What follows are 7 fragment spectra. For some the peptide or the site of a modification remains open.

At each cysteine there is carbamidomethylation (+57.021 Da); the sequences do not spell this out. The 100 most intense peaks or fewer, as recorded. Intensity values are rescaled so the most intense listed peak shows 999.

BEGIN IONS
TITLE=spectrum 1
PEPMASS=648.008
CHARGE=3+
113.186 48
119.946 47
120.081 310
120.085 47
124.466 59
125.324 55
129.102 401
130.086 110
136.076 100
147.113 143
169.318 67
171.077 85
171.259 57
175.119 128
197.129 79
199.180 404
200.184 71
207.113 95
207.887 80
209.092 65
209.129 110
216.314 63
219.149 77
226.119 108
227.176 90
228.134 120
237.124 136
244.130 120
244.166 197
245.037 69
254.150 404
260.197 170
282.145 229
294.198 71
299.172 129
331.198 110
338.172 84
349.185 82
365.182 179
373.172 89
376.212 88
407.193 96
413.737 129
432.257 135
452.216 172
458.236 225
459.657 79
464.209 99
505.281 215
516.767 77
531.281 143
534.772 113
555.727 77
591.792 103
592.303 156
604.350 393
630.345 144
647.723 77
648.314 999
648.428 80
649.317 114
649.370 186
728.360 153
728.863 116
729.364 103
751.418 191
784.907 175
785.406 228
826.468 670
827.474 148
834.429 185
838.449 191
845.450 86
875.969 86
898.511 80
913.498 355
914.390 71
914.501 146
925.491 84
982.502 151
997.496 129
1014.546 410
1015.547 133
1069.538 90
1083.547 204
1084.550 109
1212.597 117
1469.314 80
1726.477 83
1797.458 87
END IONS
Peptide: unidentified

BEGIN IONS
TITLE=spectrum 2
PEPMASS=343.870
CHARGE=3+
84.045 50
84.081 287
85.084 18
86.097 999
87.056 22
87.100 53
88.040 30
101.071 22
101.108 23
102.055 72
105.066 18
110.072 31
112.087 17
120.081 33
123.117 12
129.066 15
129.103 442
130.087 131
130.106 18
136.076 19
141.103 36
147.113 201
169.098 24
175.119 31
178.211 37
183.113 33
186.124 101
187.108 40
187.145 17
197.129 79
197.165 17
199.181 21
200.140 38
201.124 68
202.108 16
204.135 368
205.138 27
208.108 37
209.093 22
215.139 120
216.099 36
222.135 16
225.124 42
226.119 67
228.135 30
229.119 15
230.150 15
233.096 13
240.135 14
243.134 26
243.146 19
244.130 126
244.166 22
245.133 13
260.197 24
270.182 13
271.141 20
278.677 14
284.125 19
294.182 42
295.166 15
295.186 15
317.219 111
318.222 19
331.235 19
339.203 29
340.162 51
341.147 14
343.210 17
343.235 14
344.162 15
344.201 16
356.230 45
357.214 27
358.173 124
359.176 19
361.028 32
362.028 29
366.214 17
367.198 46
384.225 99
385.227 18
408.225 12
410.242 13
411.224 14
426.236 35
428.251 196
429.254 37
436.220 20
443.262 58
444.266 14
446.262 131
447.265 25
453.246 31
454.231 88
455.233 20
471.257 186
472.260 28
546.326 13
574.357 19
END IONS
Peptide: KNN(+0.98)LLEIGK [uncertain]; alternatively KN(+0.98)NLLEIGK [outside chance]
Positional isomers that this scan does not fully resolve.
Peak labels for the first candidate: 147.113 = y1; 204.135 = y2; 317.219 = y3; 446.262 = y4; 243.146 = b2; 358.173 = b3; 471.257 = b4; 129.103 = y1-H2O; 130.087 = y1-NH3; 186.124 = y2-H2O; 187.108 = y2-NH3; 428.251 = y4-H2O; 226.119 = b2-NH3; 340.162 = b3-H2O; 341.147 = b3-NH3; 453.246 = b4-H2O; 454.231 = b4-NH3; 101.108 = a1; 443.262 = a4; 201.124 = int N(+0.98)L-CO; 215.139 = int LE-CO; 225.124 = int LE-H2O; 229.119 = int N(+0.98)L; 243.134 = int LE; 84.045 = imm(E-H2O); 84.081 = imm(K-NH3); 86.097 = imm(L/I); 87.056 = imm(N); 102.055 = imm(E); 85.084 = imm(K-NH3) isotope; 87.100 = imm(L/I) isotope; 130.106 = y1-H2O isotope; 205.138 = y2 isotope; 318.222 = y3 isotope; 359.176 = b3 isotope; 429.254 = y4-H2O isotope; 444.266 = a4 isotope; 447.265 = y4 isotope; 455.233 = b4-NH3 isotope; 472.260 = b4 isotope

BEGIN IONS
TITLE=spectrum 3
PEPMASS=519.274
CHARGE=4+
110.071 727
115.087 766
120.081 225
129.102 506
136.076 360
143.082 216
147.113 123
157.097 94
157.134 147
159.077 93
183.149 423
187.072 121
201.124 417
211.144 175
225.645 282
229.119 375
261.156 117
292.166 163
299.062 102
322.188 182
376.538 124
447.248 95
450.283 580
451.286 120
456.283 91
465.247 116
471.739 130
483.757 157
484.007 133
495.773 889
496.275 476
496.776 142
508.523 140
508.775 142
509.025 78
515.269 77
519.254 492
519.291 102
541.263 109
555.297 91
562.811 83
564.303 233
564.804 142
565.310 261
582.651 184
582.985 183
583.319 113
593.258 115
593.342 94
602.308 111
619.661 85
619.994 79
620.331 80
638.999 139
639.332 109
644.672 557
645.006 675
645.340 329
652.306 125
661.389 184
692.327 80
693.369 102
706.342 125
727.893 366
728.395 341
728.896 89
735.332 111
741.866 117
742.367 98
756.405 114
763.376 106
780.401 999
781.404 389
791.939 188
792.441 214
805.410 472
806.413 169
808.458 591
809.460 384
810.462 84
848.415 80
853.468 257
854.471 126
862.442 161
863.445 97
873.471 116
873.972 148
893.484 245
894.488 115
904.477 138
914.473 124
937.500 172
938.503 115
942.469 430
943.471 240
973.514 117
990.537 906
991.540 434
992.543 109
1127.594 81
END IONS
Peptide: (+42.01)-VGEYKDIVHPISQDFRK via the M+1 peak [secure]
Peak labels: 147.113 = y1; 450.283 = y3; 225.645 = y3 2+; 565.310 = y4; 693.369 = y5; 780.401 = y6; 893.484 = y7; 447.248 = y7 2+; 990.537 = y8; 495.773 = y8 2+; 1127.594 = y9; 564.303 = y9 2+; 376.538 = y9 3+; 727.893 = y12 2+; 791.939 = y13 2+; 873.471 = y14 2+; 582.651 = y14 3+; 644.672 = y16 3+; 483.757 = y16 4+; 129.102 = y1-H2O; 763.376 = y6-NH3; 973.514 = y8-NH3; 555.297 = y9-H2O 2+; 159.077 = int GE-CO; 183.149 = int PI-CO; 187.072 = int GE; 201.124 = int IS; 211.144 = int PI; 229.119 = int DI; 292.166 = int YK; 456.283 = int KDIV; 465.247 = int DIVH; 541.263 = int PISQD; 110.071 = imm(H); 120.081 = imm(F); 136.076 = imm(Y); 451.286 = y3 isotope; 484.007 = y16 4+ isotope; 496.275 = y8 2+ isotope; 496.776 = y8 2+ 2nd isotope; 564.804 = y9 2+ isotope; 582.985 = y14 3+ isotope; 583.319 = y14 3+ 2nd isotope; 645.006 = y16 3+ isotope; 645.340 = y16 3+ 2nd isotope; 728.395 = y12 2+ isotope; 728.896 = y12 2+ 2nd isotope; 781.404 = y6 isotope; 792.441 = y13 2+ isotope; 873.972 = y14 2+ isotope; 894.488 = y7 isotope; 991.540 = y8 isotope; 992.543 = y8 2nd isotope

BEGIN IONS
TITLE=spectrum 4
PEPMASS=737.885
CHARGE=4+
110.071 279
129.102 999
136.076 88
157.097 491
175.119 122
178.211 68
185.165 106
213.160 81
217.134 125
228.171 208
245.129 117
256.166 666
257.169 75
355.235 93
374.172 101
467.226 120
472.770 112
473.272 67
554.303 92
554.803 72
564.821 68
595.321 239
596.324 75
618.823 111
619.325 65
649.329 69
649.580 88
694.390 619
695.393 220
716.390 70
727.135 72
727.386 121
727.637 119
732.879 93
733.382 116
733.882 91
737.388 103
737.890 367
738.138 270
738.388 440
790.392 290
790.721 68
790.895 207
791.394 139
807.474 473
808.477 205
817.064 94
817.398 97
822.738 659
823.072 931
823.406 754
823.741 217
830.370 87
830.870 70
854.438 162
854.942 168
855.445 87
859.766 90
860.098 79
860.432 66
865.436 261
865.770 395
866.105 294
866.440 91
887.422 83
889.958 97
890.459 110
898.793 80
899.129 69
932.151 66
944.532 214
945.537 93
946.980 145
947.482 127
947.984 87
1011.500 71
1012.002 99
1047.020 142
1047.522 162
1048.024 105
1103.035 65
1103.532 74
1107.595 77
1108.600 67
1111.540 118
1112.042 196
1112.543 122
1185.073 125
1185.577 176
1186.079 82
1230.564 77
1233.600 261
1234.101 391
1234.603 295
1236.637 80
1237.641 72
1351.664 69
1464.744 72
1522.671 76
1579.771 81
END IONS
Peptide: (+42.01)-IVVKPFEAENAKDLDEYHIVKYER via the M+1 peak [secure]
Peak labels: 175.119 = y1; 467.226 = y3; 595.321 = y4; 694.390 = y5; 807.474 = y6; 944.532 = y7; 472.770 = y7 2+; 1107.595 = y8; 554.303 = y8 2+; 1236.637 = y9; 618.823 = y9 2+; 1351.664 = y10; 1464.744 = y11; 732.879 = y11 2+; 1579.771 = y12; 790.392 = y12 2+; 854.438 = y13 2+; 889.958 = y14 2+; 946.980 = y15 2+; 1011.500 = y16 2+; 1047.020 = y17 2+; 1111.540 = y18 2+; 1185.073 = y19 2+; 1233.600 = y20 2+; 822.738 = y20 3+; 865.436 = y21 3+; 649.329 = y21 4+; 1103.035 = y18-NH3 2+; 733.382 = p-NH3 4+; 185.165 = int IV-CO; 213.160 = int IV; 217.134 = int PF-CO; 228.171 = int VK; 245.129 = int PF; 374.172 = int PFE; 110.071 = imm(H); 136.076 = imm(Y); 473.272 = y7 2+ isotope; 554.803 = y8 2+ isotope; 596.324 = y4 isotope; 619.325 = y9 2+ isotope; 649.580 = y21 4+ isotope; 695.393 = y5 isotope; 790.895 = y12 2+ isotope; 791.394 = y12 2+ 2nd isotope; 808.477 = y6 isotope; 823.072 = y20 3+ isotope; 823.406 = y20 3+ 2nd isotope; 823.741 = y20 3+ 3rd isotope; 854.942 = y13 2+ isotope; 855.445 = y13 2+ 2nd isotope; 865.770 = y21 3+ isotope; 866.105 = y21 3+ 2nd isotope; 866.440 = y21 3+ 3rd isotope; 890.459 = y14 2+ isotope; 945.537 = y7 isotope; 947.482 = y15 2+ isotope; 947.984 = y15 2+ 2nd isotope; 1012.002 = y16 2+ isotope; 1047.522 = y17 2+ isotope; 1048.024 = y17 2+ 2nd isotope; 1103.532 = y18-NH3 2+ isotope; 1108.600 = y8 isotope; 1112.042 = y18 2+ isotope; 1112.543 = y18 2+ 2nd isotope; 1185.577 = y19 2+ isotope; 1186.079 = y19 2+ 2nd isotope; 1234.101 = y20 2+ isotope; 1234.603 = y20 2+ 2nd isotope; 1237.641 = y9 isotope

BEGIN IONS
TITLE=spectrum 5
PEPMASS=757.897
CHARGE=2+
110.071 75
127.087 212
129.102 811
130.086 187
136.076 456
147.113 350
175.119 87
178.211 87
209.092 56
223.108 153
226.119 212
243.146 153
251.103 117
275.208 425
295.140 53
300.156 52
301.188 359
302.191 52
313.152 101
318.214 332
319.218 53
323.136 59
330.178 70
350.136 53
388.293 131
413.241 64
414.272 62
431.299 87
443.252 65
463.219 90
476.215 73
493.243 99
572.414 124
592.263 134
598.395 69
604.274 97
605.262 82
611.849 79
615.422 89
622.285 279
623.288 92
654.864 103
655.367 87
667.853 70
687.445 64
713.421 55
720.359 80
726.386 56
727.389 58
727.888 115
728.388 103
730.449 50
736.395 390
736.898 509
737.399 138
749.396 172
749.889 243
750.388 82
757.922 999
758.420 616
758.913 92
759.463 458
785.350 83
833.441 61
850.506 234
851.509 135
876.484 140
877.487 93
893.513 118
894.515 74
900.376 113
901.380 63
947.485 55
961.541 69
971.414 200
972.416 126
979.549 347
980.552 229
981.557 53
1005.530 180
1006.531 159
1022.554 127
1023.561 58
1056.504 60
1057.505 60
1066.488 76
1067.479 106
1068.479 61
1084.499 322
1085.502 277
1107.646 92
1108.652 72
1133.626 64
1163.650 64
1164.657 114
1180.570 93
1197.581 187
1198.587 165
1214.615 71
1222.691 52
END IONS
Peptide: (+42.01)-YSNKEYDALIKK via the M+1 peak [probable]
Peak labels: 147.113 = y1; 275.208 = y2; 388.293 = y3; 572.414 = y5; 687.445 = y6; 850.506 = y7; 979.549 = y8; 1107.646 = y9; 654.864 = y11 2+; 129.102 = y1-H2O; 130.086 = y1-NH3; 961.541 = y8-H2O; 300.156 = int DAL; 330.178 = int SNK; 350.136 = int YDA; 413.241 = int DALI; 463.219 = int YDAL; 136.076 = imm(Y); 655.367 = y11 2+ isotope; 851.509 = y7 isotope; 980.552 = y8 isotope; 981.557 = y8 2nd isotope; 1108.652 = y9 isotope

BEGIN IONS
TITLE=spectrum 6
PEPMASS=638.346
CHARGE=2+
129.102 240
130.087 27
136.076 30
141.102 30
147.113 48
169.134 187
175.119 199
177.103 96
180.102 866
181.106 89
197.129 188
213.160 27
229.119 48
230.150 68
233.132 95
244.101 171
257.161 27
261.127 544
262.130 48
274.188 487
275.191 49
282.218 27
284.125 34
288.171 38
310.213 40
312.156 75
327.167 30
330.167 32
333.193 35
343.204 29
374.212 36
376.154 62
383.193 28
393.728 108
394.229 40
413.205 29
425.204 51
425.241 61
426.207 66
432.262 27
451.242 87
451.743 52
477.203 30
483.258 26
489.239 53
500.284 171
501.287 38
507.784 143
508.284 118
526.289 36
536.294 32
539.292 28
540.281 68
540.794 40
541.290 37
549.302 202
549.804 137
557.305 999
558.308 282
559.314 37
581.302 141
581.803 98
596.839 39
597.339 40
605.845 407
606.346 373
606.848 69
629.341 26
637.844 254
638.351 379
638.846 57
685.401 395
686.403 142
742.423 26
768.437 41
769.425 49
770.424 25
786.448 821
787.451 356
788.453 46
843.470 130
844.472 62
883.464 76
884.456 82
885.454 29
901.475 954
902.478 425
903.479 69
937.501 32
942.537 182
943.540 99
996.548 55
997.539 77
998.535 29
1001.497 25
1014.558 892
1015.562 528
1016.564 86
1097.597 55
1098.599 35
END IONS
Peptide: LM(+15.99)IDTKGPEVR via the M+1 peak [secure]
Peak labels: 175.119 = y1; 274.188 = y2; 500.284 = y4; 557.305 = y5; 685.401 = y6; 343.204 = y6 2+; 786.448 = y7; 393.728 = y7 2+; 901.475 = y8; 451.242 = y8 2+; 1014.558 = y9; 507.784 = y9 2+; 581.302 = y10 2+; 261.127 = b2; 374.212 = b3; 489.239 = b4; 1001.497 = b9; 257.161 = y2-NH3; 483.258 = y4-NH3; 539.292 = y5-H2O; 540.281 = y5-NH3; 768.437 = y7-H2O; 769.425 = y7-NH3; 883.464 = y8-H2O; 884.456 = y8-NH3; 996.548 = y9-H2O; 997.539 = y9-NH3; 1097.597 = y10-CH4SO; 549.302 = y10-CH4SO 2+; 197.129 = b2-CH4SO; 310.213 = b3-CH4SO; 425.241 = b4-CH4SO; 526.289 = b5-CH4SO; 937.501 = b9-CH4SO; 233.132 = a2; 605.845 = p-CH4SO 2+; 637.844 = p 2+; 229.119 = int ID; 230.150 = int TK; 284.125 = int GPE; 312.156 = int IDT-H2O; 330.167 = int IDT; 376.154 = int M(+15.99)ID; 383.193 = int GPEV; 477.203 = int M(+15.99)IDT; 262.130 = b2 isotope; 275.191 = y2 isotope; 394.229 = y7 2+ isotope; 451.743 = y8 2+ isotope; 501.287 = y4 isotope; 508.284 = y9 2+ isotope; 541.290 = y5-NH3 isotope; 549.804 = y10-CH4SO 2+ isotope; 558.308 = y5 isotope; 559.314 = y5 2nd isotope; 581.803 = y10 2+ isotope; 606.346 = p-CH4SO 2+ isotope; 606.848 = p-CH4SO 2+ 2nd isotope; 638.351 = p 2+ isotope; 638.846 = p 2+ 2nd isotope; 686.403 = y6 isotope; 770.424 = y7-NH3 isotope; 787.451 = y7 isotope; 788.453 = y7 2nd isotope; 885.454 = y8-NH3 isotope; 902.478 = y8 isotope; 903.479 = y8 2nd isotope; 998.535 = y9-NH3 isotope; 1015.562 = y9 isotope; 1016.564 = y9 2nd isotope; 1098.599 = y10-CH4SO isotope

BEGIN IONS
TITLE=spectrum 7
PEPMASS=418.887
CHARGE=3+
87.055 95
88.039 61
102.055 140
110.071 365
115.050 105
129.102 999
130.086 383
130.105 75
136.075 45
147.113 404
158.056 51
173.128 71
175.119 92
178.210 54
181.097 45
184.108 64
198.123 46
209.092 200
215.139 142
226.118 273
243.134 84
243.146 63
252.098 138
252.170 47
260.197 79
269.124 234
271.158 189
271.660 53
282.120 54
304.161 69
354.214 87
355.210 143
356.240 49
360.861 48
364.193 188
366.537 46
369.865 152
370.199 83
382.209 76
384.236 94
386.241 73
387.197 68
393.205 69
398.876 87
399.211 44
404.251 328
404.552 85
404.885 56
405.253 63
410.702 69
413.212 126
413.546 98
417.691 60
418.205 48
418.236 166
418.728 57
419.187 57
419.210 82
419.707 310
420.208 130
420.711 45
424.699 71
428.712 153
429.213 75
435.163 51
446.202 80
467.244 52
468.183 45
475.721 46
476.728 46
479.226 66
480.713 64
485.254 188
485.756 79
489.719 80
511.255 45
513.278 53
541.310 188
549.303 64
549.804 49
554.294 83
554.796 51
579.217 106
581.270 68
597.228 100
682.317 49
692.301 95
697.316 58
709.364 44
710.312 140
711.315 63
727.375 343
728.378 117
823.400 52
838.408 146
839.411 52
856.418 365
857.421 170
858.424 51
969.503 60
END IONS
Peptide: (+42.01)-NKIEGEHGSLK via the M+1 peak [uncertain]; alternatively (+42.01)-N(+0.98)KIEGEHGSLK [outside chance]
Deamidation and a 13C precursor both add about 1 Da.
Peak labels for the first candidate: 147.113 = y1; 260.197 = y2; 404.251 = y4; 541.310 = y5; 271.158 = y5 2+; 727.375 = y7; 364.193 = y7 2+; 856.418 = y8; 428.712 = y8 2+; 969.503 = y9; 485.254 = y9 2+; 549.303 = y10 2+; 366.537 = y10 3+; 129.102 = y1-H2O; 130.086 = y1-NH3; 386.241 = y4-H2O; 709.364 = y7-H2O; 838.408 = y8-H2O; 282.120 = int HGS; 87.055 = imm(N); 102.055 = imm(E); 110.071 = imm(H); 130.105 = y1-H2O isotope; 271.660 = y5 2+ isotope; 405.253 = y4 isotope; 429.213 = y8 2+ isotope; 485.756 = y9 2+ isotope; 549.804 = y10 2+ isotope; 728.378 = y7 isotope; 839.411 = y8-H2O isotope; 857.421 = y8 isotope; 858.424 = y8 2nd isotope

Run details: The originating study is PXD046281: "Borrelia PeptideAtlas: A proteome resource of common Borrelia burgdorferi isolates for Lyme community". Source organism: Borreliella burgdorferi. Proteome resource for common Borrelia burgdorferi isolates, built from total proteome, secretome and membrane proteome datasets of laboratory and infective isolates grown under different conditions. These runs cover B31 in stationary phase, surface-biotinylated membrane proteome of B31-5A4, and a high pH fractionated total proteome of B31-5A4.